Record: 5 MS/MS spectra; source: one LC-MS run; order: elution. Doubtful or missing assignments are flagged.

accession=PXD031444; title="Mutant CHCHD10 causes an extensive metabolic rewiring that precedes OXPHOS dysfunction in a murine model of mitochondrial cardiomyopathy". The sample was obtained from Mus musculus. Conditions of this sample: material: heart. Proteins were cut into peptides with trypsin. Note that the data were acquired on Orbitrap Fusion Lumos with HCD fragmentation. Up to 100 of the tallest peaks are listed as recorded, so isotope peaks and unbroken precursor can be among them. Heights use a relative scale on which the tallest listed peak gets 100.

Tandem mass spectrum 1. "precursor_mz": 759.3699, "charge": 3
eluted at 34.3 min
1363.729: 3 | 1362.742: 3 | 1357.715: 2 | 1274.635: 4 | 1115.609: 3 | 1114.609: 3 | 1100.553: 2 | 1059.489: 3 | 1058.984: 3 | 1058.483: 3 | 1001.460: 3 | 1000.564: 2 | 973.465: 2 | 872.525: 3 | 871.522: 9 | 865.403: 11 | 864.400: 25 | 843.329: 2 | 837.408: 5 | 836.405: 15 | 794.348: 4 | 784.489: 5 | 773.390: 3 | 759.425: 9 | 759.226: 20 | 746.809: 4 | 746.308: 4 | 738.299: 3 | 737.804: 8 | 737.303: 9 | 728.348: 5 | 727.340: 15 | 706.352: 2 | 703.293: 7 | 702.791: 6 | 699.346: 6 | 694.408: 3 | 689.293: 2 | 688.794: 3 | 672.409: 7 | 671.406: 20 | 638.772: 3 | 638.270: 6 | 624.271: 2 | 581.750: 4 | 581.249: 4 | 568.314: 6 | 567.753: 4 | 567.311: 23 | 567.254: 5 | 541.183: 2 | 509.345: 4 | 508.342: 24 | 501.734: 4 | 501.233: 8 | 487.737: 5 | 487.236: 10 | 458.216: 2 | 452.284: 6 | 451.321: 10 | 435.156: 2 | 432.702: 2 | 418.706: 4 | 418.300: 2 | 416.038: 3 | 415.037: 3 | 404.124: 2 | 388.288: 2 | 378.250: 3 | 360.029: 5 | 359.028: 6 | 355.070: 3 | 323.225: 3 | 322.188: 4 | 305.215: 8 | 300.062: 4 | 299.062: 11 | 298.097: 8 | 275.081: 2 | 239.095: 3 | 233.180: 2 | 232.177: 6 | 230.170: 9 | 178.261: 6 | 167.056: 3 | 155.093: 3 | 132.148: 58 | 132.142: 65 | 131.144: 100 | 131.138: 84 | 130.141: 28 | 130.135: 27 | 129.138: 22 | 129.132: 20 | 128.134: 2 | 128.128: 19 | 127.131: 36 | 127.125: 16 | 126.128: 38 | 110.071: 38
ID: [+304.2071]-FDC[+57.0215]HHC[+57.0215]NESLYGK[+304.2071] as its M+1 isotope, 99%
Modifications: a TMTpro tag on the N-terminus, carbamidomethylation on C3, carbamidomethylation on C6 and a TMTpro tag on K13
Calculated mass: 2274.0807 Da
Backbone bonds with an ion: 12 of 12
Marked peaks: y1 +K[+304.2071] 451.321; y2 +G 508.342; y3 +Y 671.406; y4 +L 784.489; y5 +S 871.522; y6 +E 1000.564; y7 +N 1114.609; y8 +C[+57.0215] 1274.635; y9²⁺ +H 706.352; b1 +[+304.2071]-F 452.284; b2 +D 567.311; b3 +C[+57.0215] 727.340; b4 +H 864.400; b4²⁺ 432.702; b5 +H 1001.460; b5²⁺ 501.233; b6²⁺ +C[+57.0215] 581.249; b7²⁺ +N 638.270; b8²⁺ +E 702.791; b9²⁺ +S 746.308; b9-H2O²⁺ 737.303; a3 699.346; a4 836.405; a5 973.465; internal C[+57.0215]N 275.081; internal C[+57.0215]H 298.097; internal C[+57.0215]NE 404.124; internal C[+57.0215]HH 435.156; internal HC[+57.0215]NE 541.183; immonium H 110.071; whole tag 305.215; reporter 126.128; reporter 127.125; reporter 127.131; reporter 128.128; reporter 128.134; reporter 129.132; reporter 129.138; reporter 130.135; reporter 130.141; reporter 131.138; reporter 131.144; reporter 132.142; reporter 132.148; b5²⁺+i 501.734; y2+i 509.345; b2+i 568.314; b6²⁺+i 581.750; b7²⁺+i 638.772; y3+i 672.409; b8²⁺+i 703.293; b3+i 728.348; b9-H2O²⁺+i 737.804; b9²⁺+i 746.809; a4+i 837.408; b4+i 865.403; y5+i 872.525; y7+i 1115.609

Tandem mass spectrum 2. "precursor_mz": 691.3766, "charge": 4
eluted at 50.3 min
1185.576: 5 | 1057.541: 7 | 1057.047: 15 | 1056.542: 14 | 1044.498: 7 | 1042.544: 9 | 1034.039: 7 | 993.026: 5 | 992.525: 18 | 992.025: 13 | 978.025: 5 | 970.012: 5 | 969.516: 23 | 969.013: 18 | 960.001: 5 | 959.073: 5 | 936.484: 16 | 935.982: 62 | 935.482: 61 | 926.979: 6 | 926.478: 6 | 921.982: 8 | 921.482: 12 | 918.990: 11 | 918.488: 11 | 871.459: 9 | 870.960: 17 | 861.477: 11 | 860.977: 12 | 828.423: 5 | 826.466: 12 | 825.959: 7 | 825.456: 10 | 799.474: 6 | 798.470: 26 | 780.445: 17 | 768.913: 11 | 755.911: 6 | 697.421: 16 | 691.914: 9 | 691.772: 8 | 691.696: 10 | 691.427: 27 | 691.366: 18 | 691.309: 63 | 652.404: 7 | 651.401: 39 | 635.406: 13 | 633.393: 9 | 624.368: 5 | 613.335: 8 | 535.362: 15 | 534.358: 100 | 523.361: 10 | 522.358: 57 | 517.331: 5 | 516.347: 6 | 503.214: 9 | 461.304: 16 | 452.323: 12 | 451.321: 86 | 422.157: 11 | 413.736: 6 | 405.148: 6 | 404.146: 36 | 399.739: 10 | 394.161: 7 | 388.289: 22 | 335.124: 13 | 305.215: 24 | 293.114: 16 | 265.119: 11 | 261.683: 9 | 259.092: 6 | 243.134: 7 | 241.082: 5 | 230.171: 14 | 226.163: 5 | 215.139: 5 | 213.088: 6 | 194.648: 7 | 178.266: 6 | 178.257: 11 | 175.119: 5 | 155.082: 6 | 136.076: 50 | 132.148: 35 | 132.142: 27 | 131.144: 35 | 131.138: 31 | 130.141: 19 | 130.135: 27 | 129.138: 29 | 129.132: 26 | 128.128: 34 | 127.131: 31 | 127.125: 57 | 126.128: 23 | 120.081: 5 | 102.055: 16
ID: TK[+304.2071]YETDAIQRTEELEEAK[+304.2071], 99%
Modifications: a TMTpro tag on K2 and a TMTpro tag on K18
Calculated mass: 2761.4631 Da
Backbone bonds with an ion: 14 of 17
Marked peaks: y1 +K[+304.2071] 451.321; y1²⁺ 226.163; y2 +A 522.358; y2²⁺ 261.683; y3 +E 651.401; y4 +E 780.445; y10²⁺ 768.913; y11²⁺ +I 825.456; y12²⁺ +A 860.977; y13²⁺ +D 918.488; y14²⁺ +T 969.013; b2 +TK[+304.2071] 534.358; b3 +Y 697.421; b4 +E 826.466; b4²⁺ 413.736; b6 +TD 1042.544; b10²⁺ 755.911; b12²⁺ +TE 870.960; b13²⁺ +E 935.482; b14²⁺ +L 992.025; b15²⁺ +E 1056.542; y3-H2O 633.393; y14-H2O²⁺ 960.001; b2-H2O 516.347; b2-NH3 517.331; b13-H2O²⁺ 926.478; a4 798.470; internal EL-CO 215.139; internal EE-H2O 241.082; internal EL 243.134; internal EE 259.092; internal YE-CO 265.119; internal YE 293.114; internal YET 394.161; immonium E 102.055; immonium Y 136.076; whole tag 305.215; reporter 126.128; reporter 127.125; reporter 127.131; reporter 128.128; reporter 129.132; reporter 129.138; reporter 130.135; reporter 130.141; reporter 131.138; reporter 131.144; reporter 132.142; reporter 132.148; y1+i 452.323; y2+i 523.361; b2+i 535.362; y3+i 652.404; a4+i 799.474; y11²⁺+i 825.959; y12²⁺+i 861.477; b12²⁺+i 871.459; y13²⁺+i 918.990; b13-H2O²⁺+i 926.979; b13²⁺+i 935.982; b13²⁺+2i 936.484; y14²⁺+i 969.516; y14²⁺+2i 970.012; b14²⁺+i 992.525; b14²⁺+2i 993.026; b15²⁺+i 1057.047; b15²⁺+2i 1057.541

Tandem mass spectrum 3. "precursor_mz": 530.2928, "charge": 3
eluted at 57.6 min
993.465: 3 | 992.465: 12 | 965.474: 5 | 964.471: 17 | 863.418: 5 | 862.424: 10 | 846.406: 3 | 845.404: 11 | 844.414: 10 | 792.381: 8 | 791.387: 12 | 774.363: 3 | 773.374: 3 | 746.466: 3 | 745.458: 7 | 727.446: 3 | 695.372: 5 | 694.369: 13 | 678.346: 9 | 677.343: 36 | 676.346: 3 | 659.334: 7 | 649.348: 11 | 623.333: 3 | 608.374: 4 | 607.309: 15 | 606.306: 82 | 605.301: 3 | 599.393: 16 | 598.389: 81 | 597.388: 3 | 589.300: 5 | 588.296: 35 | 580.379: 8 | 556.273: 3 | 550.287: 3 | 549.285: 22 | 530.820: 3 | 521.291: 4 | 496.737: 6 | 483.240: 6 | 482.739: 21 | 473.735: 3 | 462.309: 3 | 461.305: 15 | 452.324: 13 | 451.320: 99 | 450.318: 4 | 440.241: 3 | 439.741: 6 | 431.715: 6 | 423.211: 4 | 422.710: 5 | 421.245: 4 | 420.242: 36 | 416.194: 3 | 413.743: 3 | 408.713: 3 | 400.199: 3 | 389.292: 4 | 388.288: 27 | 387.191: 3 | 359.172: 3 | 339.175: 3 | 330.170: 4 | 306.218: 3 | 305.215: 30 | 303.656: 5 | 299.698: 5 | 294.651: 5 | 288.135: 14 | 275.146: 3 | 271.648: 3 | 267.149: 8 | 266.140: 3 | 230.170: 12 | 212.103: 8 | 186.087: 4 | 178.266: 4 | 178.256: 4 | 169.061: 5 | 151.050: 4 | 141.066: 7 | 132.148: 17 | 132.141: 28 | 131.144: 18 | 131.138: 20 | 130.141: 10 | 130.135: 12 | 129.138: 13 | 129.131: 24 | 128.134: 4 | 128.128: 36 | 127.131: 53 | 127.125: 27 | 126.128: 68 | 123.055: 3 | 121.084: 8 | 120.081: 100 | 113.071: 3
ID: no peptide assigned

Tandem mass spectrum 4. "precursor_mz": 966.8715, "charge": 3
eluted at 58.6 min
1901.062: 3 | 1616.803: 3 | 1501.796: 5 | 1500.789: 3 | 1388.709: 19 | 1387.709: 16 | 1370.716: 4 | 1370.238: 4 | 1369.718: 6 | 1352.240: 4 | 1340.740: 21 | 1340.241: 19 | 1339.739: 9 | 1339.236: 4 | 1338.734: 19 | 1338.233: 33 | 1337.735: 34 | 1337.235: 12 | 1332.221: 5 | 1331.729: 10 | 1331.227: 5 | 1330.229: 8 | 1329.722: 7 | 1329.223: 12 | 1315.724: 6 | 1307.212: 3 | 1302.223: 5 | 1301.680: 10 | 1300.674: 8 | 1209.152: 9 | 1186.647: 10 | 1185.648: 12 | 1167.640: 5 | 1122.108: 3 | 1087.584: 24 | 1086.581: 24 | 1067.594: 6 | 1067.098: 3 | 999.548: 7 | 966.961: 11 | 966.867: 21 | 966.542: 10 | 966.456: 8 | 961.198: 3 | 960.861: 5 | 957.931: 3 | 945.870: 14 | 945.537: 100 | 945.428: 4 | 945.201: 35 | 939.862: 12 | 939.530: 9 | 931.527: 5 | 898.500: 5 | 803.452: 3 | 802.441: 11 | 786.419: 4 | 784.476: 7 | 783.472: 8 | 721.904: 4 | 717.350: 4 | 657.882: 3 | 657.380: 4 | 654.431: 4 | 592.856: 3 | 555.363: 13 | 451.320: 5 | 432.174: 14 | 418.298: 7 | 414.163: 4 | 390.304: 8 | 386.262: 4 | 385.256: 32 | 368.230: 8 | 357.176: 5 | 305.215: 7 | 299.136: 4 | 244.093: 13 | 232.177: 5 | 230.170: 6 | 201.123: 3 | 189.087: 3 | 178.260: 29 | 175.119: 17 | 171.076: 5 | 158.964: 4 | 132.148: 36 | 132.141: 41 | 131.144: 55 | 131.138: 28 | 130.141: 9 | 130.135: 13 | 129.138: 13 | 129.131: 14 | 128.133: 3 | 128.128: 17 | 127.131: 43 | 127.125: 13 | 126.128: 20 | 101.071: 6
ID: [+304.2071]-IM[+15.9949]AEK[+304.2071]EEEELLRPVTTTQR as its M+1 isotope, 90%
Modifications: a TMTpro tag on the N-terminus, oxidation on M2 and a TMTpro tag on K5
Calculated mass: 2896.5825 Da
Backbone bonds with an ion: 8 of 18
Marked peaks: y1 +R 175.119; y7 802.441; y10²⁺ +LLR 592.856; y11²⁺ +E 657.380; y12²⁺ +E 721.904; y13²⁺ +E 786.419; y15²⁺ +K[+304.2071]E 1067.098; b1 +[+304.2071]-I 418.298; a1 390.304; precursor-CH4SO³⁺ 945.201; precursor-NH3³⁺ 960.861; immonium Q 101.071; whole tag 305.215; reporter 126.128; reporter 127.125; reporter 127.131; reporter 128.128; reporter 128.133; reporter 129.131; reporter 129.138; reporter 130.135; reporter 130.141; reporter 131.138; reporter 131.144; reporter 132.141; reporter 132.148; y11²⁺+i 657.882; y7+i 803.452; precursor-CH4SO³⁺+i 945.537; precursor-CH4SO³⁺+2i 945.870; precursor-NH3³⁺+i 961.198; y15²⁺+i 1067.594

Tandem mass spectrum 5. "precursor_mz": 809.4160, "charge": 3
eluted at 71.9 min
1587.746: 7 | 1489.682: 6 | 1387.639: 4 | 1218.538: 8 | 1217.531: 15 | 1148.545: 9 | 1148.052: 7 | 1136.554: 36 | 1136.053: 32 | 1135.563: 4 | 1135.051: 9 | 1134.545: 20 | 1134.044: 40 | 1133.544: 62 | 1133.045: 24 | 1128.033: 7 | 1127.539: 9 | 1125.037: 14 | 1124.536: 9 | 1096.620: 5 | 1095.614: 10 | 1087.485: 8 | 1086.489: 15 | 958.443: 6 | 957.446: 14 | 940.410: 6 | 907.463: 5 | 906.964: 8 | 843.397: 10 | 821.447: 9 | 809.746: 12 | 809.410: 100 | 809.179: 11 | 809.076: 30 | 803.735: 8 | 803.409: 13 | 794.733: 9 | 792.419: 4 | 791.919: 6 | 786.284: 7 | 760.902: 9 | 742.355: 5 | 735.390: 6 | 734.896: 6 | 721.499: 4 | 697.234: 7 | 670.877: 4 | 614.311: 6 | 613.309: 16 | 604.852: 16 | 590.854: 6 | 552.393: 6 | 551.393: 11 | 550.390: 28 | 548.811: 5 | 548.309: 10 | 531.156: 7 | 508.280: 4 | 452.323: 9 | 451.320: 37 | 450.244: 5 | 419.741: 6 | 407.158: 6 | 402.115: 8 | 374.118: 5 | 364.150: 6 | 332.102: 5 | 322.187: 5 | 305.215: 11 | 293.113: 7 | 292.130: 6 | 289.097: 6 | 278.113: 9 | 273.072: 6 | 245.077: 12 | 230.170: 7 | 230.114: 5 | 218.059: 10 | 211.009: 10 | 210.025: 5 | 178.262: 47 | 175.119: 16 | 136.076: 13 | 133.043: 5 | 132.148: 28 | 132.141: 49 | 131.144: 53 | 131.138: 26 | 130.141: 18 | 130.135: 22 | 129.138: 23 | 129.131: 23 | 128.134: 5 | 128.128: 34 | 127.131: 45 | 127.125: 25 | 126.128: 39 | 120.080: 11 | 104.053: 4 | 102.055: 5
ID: [+304.2071]-TRFEVTGLMENTEYQFR as its M+1 isotope, 99%
Modifications: a TMTpro tag on the N-terminus
Calculated mass: 2424.2068 Da
Backbone bonds with an ion: 12 of 16
Marked peaks: y1 +R 175.119; y2 +F 322.187; y3 +Q 450.244; y4 +Y 613.309; y5 +E 742.355; y6 +T 843.397; y7 +N 957.446; y8 +E 1086.489; y9 +M 1217.531; y11 +GL 1387.639; y13 +VT 1587.746; b4²⁺ 419.741; b7 +VTG 1095.614; b7²⁺ 548.309; b8²⁺ +L 604.852; b10²⁺ +ME 734.896; b11²⁺ +N 791.919; b13²⁺ +TE 906.964; y7-NH3 940.410; b4-NH3 821.447; precursor-NH3³⁺ 803.409; precursor³⁺ 809.076; immonium E 102.055; immonium M 104.053; immonium F 120.080; immonium Y 136.076; whole tag 305.215; reporter 126.128; reporter 127.125; reporter 127.131; reporter 128.128; reporter 128.134; reporter 129.131; reporter 129.138; reporter 130.135; reporter 130.141; reporter 131.138; reporter 131.144; reporter 132.141; reporter 132.148; b7²⁺+i 548.811; y4+i 614.311; b11²⁺+i 792.419; precursor³⁺+i 809.410; precursor³⁺+2i 809.746; b13²⁺+i 907.463; y7+i 958.443; y8+i 1087.485; b7+i 1096.620; y9+i 1218.538